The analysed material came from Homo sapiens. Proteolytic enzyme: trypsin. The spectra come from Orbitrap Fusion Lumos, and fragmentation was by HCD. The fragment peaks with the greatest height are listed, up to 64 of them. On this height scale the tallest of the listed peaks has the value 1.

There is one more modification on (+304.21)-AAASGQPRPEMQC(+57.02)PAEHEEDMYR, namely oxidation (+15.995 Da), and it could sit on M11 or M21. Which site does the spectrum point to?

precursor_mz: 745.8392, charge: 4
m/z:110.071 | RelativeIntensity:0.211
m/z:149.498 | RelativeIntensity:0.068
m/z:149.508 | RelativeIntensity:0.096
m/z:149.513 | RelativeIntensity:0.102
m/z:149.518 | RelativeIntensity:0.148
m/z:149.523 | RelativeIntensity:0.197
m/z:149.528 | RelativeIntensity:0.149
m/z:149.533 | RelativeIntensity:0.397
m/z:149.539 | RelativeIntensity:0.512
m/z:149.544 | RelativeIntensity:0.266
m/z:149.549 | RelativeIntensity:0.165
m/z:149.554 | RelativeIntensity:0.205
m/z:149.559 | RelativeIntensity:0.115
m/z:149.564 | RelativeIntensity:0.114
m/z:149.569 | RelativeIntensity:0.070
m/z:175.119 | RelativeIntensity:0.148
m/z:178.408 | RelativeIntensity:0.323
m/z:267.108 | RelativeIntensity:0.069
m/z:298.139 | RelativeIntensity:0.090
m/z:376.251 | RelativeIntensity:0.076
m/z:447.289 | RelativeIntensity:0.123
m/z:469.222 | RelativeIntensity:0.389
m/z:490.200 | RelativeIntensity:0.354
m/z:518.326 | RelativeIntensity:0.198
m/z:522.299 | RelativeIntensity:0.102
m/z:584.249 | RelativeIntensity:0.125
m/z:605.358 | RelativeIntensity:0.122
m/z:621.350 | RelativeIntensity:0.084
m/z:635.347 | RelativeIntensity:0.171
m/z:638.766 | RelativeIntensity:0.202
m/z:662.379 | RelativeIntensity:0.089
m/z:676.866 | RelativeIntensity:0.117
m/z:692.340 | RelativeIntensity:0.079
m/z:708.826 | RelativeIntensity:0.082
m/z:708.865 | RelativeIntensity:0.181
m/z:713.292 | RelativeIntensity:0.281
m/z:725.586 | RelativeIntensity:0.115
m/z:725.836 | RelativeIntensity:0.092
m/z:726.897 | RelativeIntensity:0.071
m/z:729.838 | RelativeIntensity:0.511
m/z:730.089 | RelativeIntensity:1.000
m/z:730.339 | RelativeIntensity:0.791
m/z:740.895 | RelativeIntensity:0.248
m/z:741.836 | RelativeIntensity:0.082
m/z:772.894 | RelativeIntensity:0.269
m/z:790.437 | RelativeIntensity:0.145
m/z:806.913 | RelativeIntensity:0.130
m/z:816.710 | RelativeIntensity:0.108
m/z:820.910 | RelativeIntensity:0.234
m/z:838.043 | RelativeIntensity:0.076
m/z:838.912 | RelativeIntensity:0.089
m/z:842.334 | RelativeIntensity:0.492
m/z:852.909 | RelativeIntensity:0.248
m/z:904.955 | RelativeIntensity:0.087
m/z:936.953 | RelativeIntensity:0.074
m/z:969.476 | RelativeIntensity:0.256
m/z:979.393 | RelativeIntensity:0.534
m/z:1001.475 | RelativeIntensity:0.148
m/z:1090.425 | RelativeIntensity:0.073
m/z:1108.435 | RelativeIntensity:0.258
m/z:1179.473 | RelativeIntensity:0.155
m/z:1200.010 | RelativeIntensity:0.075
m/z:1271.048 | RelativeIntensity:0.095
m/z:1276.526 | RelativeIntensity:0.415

Agreement with y6 at 842.334, y7 at 979.393 and y10 at 1276.526 is found for M11 but not for M21. Site assignment: M11 ((+304.21)-AAASGQPRPEM(+15.99)QC(+57.02)PAEHEEDMYR).

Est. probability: 0.99
Ion assignments: Imm-H 110.071; y1 175.119; int. EH 267.108; int. PAE 298.139; b1 376.251; b2 447.289; y3 469.222; y7++ 490.200; b3 518.326; b8++ 522.299; y4 584.249; b4 605.358; b10++ 635.347; y10++ 638.766; b5 662.379; b11++ 708.865; y5 713.292; prec-CH4SO++++ 729.838; prec-CH4SO++++ 13C 730.089; prec-CH4SO++++ 13C2 730.339; b12++ 772.894; b6 790.437; b20+++ 838.043; y6 842.334; b13++ 852.909; b15++ 936.953; y7 979.393; b16++ 1001.475; y8-H2O 1090.425; y8 1108.435; y9 1179.473; y10 1276.526